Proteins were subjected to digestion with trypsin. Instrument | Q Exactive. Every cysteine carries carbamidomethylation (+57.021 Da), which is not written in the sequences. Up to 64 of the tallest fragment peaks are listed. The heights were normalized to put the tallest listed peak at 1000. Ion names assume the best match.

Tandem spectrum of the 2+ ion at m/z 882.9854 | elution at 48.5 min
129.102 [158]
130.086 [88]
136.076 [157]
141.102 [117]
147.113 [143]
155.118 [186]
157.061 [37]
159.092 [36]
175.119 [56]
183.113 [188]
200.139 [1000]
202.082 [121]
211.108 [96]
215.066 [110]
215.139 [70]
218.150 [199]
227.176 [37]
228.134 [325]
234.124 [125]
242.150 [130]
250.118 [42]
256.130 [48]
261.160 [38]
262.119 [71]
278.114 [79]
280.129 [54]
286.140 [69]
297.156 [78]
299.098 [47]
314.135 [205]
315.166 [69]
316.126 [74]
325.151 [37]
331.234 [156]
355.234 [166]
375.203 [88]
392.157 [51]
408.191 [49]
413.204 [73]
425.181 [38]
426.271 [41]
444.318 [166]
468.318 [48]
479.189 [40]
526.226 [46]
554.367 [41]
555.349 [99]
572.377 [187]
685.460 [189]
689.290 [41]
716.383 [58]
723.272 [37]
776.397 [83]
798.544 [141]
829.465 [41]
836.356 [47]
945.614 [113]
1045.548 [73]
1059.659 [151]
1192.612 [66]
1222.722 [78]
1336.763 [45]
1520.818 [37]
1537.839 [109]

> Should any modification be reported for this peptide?
No modification to report.

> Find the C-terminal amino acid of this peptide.
That is lysine (K).

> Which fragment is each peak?
147.113 -> y1 +K, 218.150 -> y2 +A, 331.234 -> y3 +L, 444.318 -> y4 +L, 572.377 -> y5 +Q, 685.460 -> y6 +I, 798.544 -> y7 +L, 945.614 -> y8 +F, 1059.659 -> y9 +N, 1222.722 -> y10 +Y, 1336.763 -> y11 +N, 1537.839 -> y13 +SN, 228.134 -> b2 +NI, 315.166 -> b3 +S, 129.102 -> y1-H2O, 130.086 -> y1-NH3, 555.349 -> y5-NH3, 1520.818 -> y13-NH3, 211.108 -> b2-NH3, 297.156 -> b3-H2O, 526.226 -> b5-NH3, 689.290 -> b6-NH3, 200.139 -> a2, 202.082 -> int SN, 227.176 -> int LI, 234.124 -> int NF-CO, 242.150 -> int IQ, 250.118 -> int NY-CO, 261.160 -> int FL, 262.119 -> int NF, 278.114 -> int NY, 316.126 -> int SNN, 355.234 -> int LIQ, 375.203 -> int NFL, 392.157 -> int NNY, 425.181 -> int YNF, 426.271 -> int QLLA, 468.318 -> int LIQL, 479.189 -> int SNNY, 136.076 -> Imm-Y

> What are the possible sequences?
- NISNNYNFLIQLLAK (0.99)

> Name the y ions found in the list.
y1, y2, y3, y4, y5, y6, y7, y8, y9, y10, y11 and y13.